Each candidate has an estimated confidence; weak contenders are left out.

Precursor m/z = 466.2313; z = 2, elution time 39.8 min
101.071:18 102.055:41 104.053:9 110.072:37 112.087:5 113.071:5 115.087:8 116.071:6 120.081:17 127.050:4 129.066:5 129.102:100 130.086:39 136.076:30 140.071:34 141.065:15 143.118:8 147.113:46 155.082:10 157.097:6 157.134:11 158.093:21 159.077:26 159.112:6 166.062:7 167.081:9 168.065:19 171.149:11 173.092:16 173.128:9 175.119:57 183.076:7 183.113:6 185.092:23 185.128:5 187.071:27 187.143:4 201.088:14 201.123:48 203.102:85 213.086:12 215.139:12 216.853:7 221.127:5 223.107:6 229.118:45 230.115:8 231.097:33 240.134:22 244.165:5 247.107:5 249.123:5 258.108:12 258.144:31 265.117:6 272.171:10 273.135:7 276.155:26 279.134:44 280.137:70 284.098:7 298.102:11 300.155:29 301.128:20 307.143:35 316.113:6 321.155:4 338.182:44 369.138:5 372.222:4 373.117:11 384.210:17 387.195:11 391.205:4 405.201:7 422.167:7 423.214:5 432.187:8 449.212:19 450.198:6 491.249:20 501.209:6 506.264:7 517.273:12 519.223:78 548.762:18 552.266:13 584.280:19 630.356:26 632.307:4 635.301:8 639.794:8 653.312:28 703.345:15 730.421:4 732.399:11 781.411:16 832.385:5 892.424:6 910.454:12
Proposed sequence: VEAIPN[+0.9840]C[+57.0215]K
How sure: near certain, 99%
Other candidates: n/a
Modifications: deamidation on N6 and carbamidomethylation on C7; Chemical formula: C39H66N10O14S; Precursor mass error: -0.0 ppm; Explained intensity: 28%; Bonds covered: 7 of 7; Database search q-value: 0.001; From protein: Neutral amino acid transporter A (SLC1A4, P43007); Protein positions: 494-501; Protein's organism: Homo sapiens
Peak annotations:
immonium E	102.055
y_1-H2O	129.102
y_1-NH3	130.086
y_1	147.113
a_2	201.123
b_2	229.118
b_3	300.155
y_2	307.143
y_3	422.167
y_4-H2O	501.209
y_4	519.223
y_5	632.307
y_6	703.345
y_7	832.385

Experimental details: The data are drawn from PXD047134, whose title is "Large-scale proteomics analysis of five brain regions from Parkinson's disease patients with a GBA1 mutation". This sample is of Homo sapiens origin. Non-targeted proteomics of post-mortem brain tissue from Parkinson's disease patients with a GBA1 mutation, idiopathic Parkinson's disease patients and matched controls. The study asks how protein levels and pathways differ between these groups across five brain regions. Digestion was done with trypsin. For these measurements the instrument was Q Exactive HF and fragmentation was done by HCD.